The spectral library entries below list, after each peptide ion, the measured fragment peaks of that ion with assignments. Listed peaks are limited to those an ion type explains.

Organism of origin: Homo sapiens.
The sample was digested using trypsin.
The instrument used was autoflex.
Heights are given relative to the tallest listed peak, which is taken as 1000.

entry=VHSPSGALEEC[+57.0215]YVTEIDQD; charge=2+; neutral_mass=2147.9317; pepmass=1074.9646
|| Mass || relative abundance || Annotation ||
|| 360.107 || 310 || y3-17 ||
|| 377.135 || 400 || y3 ||
|| 459.209 || 332 || internal TEID ||
|| 473.192 || 240 || y4-17 ||
|| 490.214 || 312 || y4 ||
|| 508.247 || 208 || b5 ||
|| 601.239 || 216 || y5-18 ||
|| 619.247 || 317 || y5 ||
|| 703.285 || 259 || y6-17 ||
|| 715.323 || 254 || b13^2 ||
|| 765.839 || 225 || b14^2 ||
|| 819.383 || 521 || y7 ||
|| 821.359 || 286 || b15-18^2 ||
|| 830.369 || 1000 || b15^2 ||
|| 877.899 || 201 || b16-18^2 ||
|| 886.909 || 433 || b16^2 ||
|| 944.427 || 933 || b17^2 ||
|| 982.440 || 402 || y8 ||
|| 1007.484 || 337 || b10 ||
|| 1008.466 || 208 || b18^2 ||
|| 1065.987 || 220 || precursor-18^2 ||
|| 1066.456 || 433 || precursor-17^2 ||
//
ID confidence: confident, 99%

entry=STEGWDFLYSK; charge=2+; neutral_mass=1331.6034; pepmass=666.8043
|| Mass || relative abundance || Annotation ||
|| 234.146 || 56 || y2 ||
|| 300.119 || 92 || b3-18 ||
|| 397.208 || 375 || y3 ||
|| 510.287 || 267 || y4 ||
|| 563.765 || 58 || y9-18^2 ||
|| 614.286 || 118 || y10-18^2 ||
|| 657.357 || 354 || y5 ||
|| 657.807 || 251 || precursor-18^2 ||
|| 754.362 || 56 || y6-18 ||
|| 772.383 || 750 || y6 ||
|| 958.468 || 327 || y7 ||
|| 1015.489 || 1000 || y8 ||
|| 1127.514 || 93 || y9-17 ||
|| 1144.531 || 491 || y9 ||
//
ID confidence: confident, 99%

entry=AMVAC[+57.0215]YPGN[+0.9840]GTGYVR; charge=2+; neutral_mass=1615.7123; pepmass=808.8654
|| Mass || relative abundance || Annotation ||
|| 302.152 || 39 || b3 ||
|| 395.137 || 92 || internal AC[+57.0215]Y ||
|| 505.224 || 44 || a5 ||
|| 533.217 || 100 || b5 ||
|| 595.315 || 45 || y5 ||
|| 652.335 || 99 || y6 ||
|| 668.282 || 75 || a6 ||
|| 696.281 || 147 || b6 ||
|| 707.817 || 97 || y13^2 ||
|| 767.370 || 189 || y7 ||
|| 824.388 || 120 || y8 ||
|| 921.437 || 1000 || y9 ||
|| 1084.507 || 235 || y10 ||
|| 1244.539 || 110 || y11 ||
//
ID confidence: confident, 98%

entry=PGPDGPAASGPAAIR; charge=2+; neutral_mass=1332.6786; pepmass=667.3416
|| Mass || relative abundance || Annotation ||
|| 327.166 || 105 || internal PAAS ||
|| 367.158 || 391 || b4 ||
|| 406.173 || 80 || b5-18 ||
|| 424.177 || 260 || b5 ||
|| 527.329 || 185 || y5 ||
|| 581.306 || 102 || y13-18^2 ||
|| 581.797 || 73 || y13-17^2 ||
|| 584.353 || 235 || y6 ||
|| 590.305 || 823 || y13^2 ||
|| 610.301 || 94 || y14-17^2 ||
|| 618.822 || 428 || y14^2 ||
|| 658.340 || 450 || precursor-18^2 ||
|| 663.313 || 190 || b8 ||
|| 671.380 || 610 || y7 ||
|| 742.417 || 464 || y8 ||
|| 789.362 || 111 || b10-18 ||
|| 910.515 || 664 || y10 ||
|| 967.532 || 1000 || y11 ||
|| 1046.503 || 90 || b13 ||
|| 1082.564 || 85 || y12 ||
//
ID confidence: confident, 99%